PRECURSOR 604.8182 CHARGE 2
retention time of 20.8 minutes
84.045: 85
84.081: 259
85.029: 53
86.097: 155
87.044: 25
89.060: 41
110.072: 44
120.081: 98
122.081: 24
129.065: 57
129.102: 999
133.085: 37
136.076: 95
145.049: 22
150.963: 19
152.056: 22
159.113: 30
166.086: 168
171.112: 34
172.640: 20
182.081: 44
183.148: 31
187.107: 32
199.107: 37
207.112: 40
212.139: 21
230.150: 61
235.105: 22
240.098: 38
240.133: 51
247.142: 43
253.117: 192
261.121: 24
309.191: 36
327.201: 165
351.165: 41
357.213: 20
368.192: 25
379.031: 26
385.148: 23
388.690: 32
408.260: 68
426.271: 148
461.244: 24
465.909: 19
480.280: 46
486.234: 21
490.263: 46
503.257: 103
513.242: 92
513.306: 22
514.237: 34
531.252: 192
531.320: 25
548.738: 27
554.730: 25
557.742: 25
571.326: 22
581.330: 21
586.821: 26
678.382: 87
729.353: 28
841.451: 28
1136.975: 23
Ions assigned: 166.09 (y1 +F) | 253.12 (y2 +S) | 480.28 (y4 +KV) | 581.33 (y5 +T) | 678.38 (y6 +P) | 841.45 (y7 +Y) | 240.10 (b2 +(-17.03)-QQ) | 368.19 (b3 +K) | 531.25 (b4 +Y) | 729.35 (b6 +PT) | 235.11 (y2-H2O) | 351.17 (b3-NH3) | 513.24 (b4-H2O) | 514.24 (b4-NH3) | 84.05 (a1) | 503.26 (a4) | 309.19 (internal PTK-H2O) | 327.20 (internal PTK) | 426.27 (internal PTKV) | 490.26 (internal KYPT) | 513.31 (internal PTKVS) | 84.08 (Imm-K-NH3) | 120.08 (Imm-F) | 136.08 (Imm-Y)
First choice: (-17.03)-QQKYPTKVSF (99%)
Precursor mass error: -1.6 ppm | Cleavages seen: 7 of 9 | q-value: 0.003 | Protein match: InaD-like protein (PATJ, Q8NI35) | Residues: 1382-1391 | Order not shown by the fragments: Q1-Q2, K7-V8

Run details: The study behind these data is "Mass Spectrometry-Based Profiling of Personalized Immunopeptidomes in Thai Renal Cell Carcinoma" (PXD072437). The analysed material came from Homo sapiens. Immunopeptidomes of renal cell carcinoma tumours from 13 patients were profiled to find tumour-specific HLA class I ligands and neoantigens. Patient exome sequencing gave personalised protein databases. Peptides were identified by database search and de novo sequencing, and each tumour's peptides were fractionated and run as a fraction series. Sample conditions: material: kidney tumour tissue; clinical group: renal cell carcinoma; extract: HLA class I immunopeptides (W6/32 immunoprecipitation); fraction: 2. Protease treatment was omitted before the peptides were measured. Data were collected on Q Exactive HF.